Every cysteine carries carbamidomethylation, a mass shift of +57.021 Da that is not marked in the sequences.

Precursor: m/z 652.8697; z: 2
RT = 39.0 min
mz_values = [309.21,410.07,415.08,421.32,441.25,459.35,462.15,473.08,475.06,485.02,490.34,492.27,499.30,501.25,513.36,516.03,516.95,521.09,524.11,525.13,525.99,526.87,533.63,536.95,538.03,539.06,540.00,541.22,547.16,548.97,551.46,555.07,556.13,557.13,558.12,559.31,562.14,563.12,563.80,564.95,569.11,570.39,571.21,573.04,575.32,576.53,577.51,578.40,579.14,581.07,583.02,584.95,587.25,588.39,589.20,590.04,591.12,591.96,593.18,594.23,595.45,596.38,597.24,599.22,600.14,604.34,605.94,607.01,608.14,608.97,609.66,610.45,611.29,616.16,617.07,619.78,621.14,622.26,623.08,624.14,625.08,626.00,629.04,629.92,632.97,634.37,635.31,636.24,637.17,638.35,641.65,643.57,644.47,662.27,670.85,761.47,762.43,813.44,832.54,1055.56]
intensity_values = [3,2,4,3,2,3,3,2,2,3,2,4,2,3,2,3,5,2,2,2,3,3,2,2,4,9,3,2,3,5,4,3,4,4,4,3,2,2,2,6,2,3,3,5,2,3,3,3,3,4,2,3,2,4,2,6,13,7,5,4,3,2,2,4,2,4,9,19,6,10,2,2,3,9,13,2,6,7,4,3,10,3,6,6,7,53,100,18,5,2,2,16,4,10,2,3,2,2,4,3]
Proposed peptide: GLGSSAAVAVAFVR - good, 90%
Modified residues: none; Elemental formula: C58H97N17O17; Calculated monoisotopic mass: 1303.7248 Da; Precursor mass error: +0.0 ppm; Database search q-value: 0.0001; Measured neutral mass: 1303.725 Da
Fragment assignments:
473.08  b6
492.27  y4
539.06  y11(2+)
591.12  y5
591.96  y5 M+1
625.08  b8-H2O
626.00  b8-H2O M+1
643.57  precursor-H2O(2+)
662.27  y6
761.47  y7

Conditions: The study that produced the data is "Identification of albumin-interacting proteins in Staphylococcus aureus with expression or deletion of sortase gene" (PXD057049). Organism of origin: Staphylococcus aureus. Sample details: genotype: wild type; treatment: albumin bait; extract: albumin pull-down. Enzyme used for proteolysis: trypsin. The peptide ions were fragmented by CID; the mass spectrometer was LTQ Orbitrap Elite. Fragment masses are of low resolution, good to about 0.5 m/z.